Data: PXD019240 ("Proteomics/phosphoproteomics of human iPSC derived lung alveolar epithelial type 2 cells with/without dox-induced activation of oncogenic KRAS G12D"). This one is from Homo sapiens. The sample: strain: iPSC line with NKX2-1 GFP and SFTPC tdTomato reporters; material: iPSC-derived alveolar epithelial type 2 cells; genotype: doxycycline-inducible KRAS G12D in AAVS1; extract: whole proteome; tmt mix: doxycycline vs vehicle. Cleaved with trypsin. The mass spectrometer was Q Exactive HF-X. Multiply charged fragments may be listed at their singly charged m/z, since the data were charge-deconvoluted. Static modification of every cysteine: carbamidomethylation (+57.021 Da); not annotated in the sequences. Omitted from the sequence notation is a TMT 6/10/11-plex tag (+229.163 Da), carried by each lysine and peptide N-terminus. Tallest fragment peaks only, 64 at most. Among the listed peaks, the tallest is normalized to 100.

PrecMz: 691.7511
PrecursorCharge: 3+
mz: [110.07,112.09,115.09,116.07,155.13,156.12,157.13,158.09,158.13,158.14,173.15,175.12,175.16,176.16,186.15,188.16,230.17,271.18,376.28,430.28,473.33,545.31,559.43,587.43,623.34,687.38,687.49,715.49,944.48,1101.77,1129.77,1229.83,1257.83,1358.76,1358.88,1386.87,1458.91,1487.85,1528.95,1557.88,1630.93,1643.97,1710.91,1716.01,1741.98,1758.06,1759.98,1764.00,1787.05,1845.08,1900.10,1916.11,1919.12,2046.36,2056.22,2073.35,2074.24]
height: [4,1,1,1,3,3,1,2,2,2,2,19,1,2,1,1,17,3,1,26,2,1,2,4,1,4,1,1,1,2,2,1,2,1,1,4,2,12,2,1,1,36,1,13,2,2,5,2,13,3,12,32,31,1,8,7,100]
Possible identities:
#1 KQGKQEAADAALR	high
Mods: only the fixed ones; Elemental formula: C81[13C]12H160N23[15N]3O26; Calculated mass: 2072.2311 Da; Bond coverage: 8 of 12; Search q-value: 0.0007; Observed mass: 2072.231 Da; Stretches of unproven order: G3-K4, A10-L12
Annotated peaks:
112.09 → imm R-17
158.09 → y1-17
175.12 → y1
230.17 → whole tag
271.18 → y2-17
430.28 → y4
545.31 → y5
559.43 → a1
587.43 → b1
687.38 → y7
687.49 → a2
715.49 → b2
944.48 → y9
1101.77 → a4
1129.77 → b4
1229.83 → a5
1257.83 → b5
1358.76 → y11
1358.88 → a6
1386.87 → b6
1528.95 → b8
1643.97 → b9